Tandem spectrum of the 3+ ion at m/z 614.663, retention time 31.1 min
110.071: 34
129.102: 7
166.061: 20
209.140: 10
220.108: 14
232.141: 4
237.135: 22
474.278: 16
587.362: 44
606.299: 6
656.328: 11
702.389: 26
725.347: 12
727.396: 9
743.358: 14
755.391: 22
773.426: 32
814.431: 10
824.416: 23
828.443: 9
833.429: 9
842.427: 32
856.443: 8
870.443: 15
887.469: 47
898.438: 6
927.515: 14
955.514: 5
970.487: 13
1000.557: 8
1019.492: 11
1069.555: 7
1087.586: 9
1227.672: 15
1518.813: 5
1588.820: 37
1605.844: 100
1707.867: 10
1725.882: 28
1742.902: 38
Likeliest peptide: VHSRFQSLNADINKRG, very strong
Elemental formula: C78H128N28O24
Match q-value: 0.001
Protein's organism: Homo sapiens
Stretches of unproven order: R4-Q6, N13-K14, R15-G16
Peak annotations: y2 = 232.141, y4 = 474.278, y5 = 587.362, y6 = 702.389, y7 = 773.426, y8 = 887.469, y9 = 1000.557, y10 = 1087.586, y13 = 1518.813, y14 = 1605.844, y15 = 1742.902, b2 = 237.135, b6 = 755.391, b7 = 842.427, b8 = 955.514, b9 = 1069.555, y8-17 = 870.443, y14-17 = 1588.820, y15-17 = 1725.882, b7-18 = 824.416, a2 = 209.140, a6 = 727.396, a7 = 814.431, a8 = 927.515, imm. H = 110.071

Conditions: Source organism: Homo sapiens. Digestion enzyme: none used. MS used: orbitrap.